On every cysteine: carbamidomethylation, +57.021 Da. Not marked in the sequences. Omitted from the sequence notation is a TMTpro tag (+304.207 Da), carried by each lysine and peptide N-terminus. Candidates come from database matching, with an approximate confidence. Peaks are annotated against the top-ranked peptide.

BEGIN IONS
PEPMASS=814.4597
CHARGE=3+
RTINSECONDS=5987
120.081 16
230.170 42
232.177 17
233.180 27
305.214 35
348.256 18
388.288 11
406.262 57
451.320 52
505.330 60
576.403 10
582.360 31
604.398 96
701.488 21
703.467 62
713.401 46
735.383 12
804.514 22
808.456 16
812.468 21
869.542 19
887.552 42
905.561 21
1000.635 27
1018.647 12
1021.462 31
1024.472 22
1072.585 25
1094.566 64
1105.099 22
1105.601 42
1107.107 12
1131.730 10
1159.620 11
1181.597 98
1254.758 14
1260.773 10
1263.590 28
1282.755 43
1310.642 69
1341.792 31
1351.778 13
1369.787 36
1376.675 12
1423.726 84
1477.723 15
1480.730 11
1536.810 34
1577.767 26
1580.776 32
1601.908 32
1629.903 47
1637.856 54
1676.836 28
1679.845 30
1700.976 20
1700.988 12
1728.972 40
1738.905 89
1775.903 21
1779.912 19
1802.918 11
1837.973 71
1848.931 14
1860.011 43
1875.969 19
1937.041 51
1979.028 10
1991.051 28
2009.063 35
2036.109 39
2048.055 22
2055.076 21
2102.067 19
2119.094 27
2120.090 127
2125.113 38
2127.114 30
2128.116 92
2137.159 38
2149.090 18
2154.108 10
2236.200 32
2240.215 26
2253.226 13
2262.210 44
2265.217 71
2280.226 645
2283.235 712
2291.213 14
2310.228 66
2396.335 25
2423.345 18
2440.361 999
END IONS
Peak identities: 305.214 intact tag; 406.262 b1+; 451.320 y1+; 505.330 b2+; 576.403 a3+; 582.360 y2+; 604.398 b3+; 703.467 b4+; 713.401 y3+; 804.514 b5+; 808.456 precursor-H2O+++; 812.468 y4+; 887.552 b6-H2O+; 905.561 b6+; 1000.635 b7-H2O+; 1018.647 b7+; 1072.585 y6+; 1131.730 b8+; 1159.620 y7+; 1254.758 a9+; 1282.755 b9+; 1310.642 y8+; 1341.792 a10+; 1351.778 b10-H2O+; 1369.787 b10+; 1423.726 y9+; 1536.810 y10+; 1601.908 a12+; 1629.903 b12+; 1637.856 y11+; 1700.976 a13+; 1728.972 b13+; 1738.905 y12+; 1837.973 y13+; 1860.011 b14+; 1937.041 y14+; 1991.051 b15+; 2036.109 y15+
Proposed peptides: {"TVVVTTILESPYVMMK and a sodium ion in place of a proton (+21.982 Da), position not fixed by the fragments": "high"}
Protein match: Glutamate receptor 2 (Gria2, P19491)
Protein positions: 415-430
Protein's organism: Rattus norvegicus
Neutral mass: 2440.357 Da

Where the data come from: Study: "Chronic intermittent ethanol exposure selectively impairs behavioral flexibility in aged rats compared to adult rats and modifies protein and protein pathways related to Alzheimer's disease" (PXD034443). The biological source of the sample is Rattus norvegicus. Sample conditions: material: hippocampus; time: aged (70 weeks old at start); tmt mix: ethanol gavage and water gavage rats; fraction: 19. enzyme=trypsin. Instrument | Q Exactive HF.